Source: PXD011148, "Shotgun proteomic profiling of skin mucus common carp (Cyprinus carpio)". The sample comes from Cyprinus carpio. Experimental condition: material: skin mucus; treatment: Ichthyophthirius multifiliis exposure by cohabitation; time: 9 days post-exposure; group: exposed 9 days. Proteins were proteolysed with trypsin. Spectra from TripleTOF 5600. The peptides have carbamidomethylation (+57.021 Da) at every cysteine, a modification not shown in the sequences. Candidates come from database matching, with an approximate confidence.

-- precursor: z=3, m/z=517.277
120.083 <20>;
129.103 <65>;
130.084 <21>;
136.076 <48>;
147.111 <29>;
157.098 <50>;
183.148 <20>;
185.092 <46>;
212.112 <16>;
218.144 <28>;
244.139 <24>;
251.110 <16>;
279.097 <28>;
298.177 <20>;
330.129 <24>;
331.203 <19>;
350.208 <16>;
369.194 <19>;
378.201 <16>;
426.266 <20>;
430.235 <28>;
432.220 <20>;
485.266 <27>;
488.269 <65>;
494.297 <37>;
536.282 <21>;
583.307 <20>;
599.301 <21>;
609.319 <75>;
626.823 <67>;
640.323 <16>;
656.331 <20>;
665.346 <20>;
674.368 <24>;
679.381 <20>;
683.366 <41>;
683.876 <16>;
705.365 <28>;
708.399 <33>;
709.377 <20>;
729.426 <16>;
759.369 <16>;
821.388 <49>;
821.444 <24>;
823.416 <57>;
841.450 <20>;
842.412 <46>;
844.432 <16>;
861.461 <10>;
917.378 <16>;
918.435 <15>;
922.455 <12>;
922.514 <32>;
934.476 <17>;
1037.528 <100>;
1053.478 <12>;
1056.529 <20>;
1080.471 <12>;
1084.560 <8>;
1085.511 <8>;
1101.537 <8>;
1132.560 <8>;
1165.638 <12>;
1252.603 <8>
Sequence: SPISKDVDVDYLAK 99%
Monoisotopic mass: 1548.8035 Da; Explained intensity: 51%; Bonds covered: 9 of 13; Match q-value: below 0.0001; Order taken from the database: S1-P2, D6-V7, Y11-A13
Ions assigned:
147.111 y1
494.297 y4
609.319 y5
708.399 y6
823.416 y7
1037.528 y9
583.307 y10++
626.823 y11++
683.366 y12++
185.092 b2
298.177 b3
842.412 b8
1056.529 b10
129.103 y1-H2O
130.084 y1-NH3
674.368 y12-H2O++
709.377 b7-H2O
157.098 a2
279.097 internal-DY
330.129 internal-DVD
136.076 immonium Y